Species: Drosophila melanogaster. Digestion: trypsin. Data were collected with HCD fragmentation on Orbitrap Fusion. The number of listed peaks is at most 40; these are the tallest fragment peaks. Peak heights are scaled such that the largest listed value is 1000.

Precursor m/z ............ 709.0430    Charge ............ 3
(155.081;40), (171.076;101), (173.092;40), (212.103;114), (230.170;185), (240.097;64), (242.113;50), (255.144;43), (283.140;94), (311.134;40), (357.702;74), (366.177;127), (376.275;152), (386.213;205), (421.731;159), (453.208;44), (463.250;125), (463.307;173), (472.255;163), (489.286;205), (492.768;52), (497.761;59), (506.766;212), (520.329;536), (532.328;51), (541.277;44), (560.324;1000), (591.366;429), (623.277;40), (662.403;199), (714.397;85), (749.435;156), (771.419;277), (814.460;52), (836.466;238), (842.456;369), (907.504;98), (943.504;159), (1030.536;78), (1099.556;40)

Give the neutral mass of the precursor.
In daltons, 2124.107, from (m/z − 1.00728) × 3.

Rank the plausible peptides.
{"[+229.1629]-STAAPGGATSSTASSAAGSK[+229.1629]": "confident"}

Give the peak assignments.
560.324 -> b(4), 520.329 -> y(3), 591.366 -> y(4), 842.456 -> b(8), 771.419 -> b(7), 836.466 -> y(7), 489.286 -> b(3), 662.403 -> y(5), 230.170 -> tag ion, 463.307 -> y(2), 943.504 -> b(9), 749.435 -> y(6), 376.275 -> y(1), 212.103 -> int. PGG, 907.504 -> y(8), 283.140 -> int. APGG, 714.397 -> b(6), 1030.536 -> b(10), 814.460 -> a(8), 532.328 -> a(4), 155.081 -> int. PG, 1099.556 -> b(11)-H2O, 173.092 -> int. TA

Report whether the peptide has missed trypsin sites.
It has none.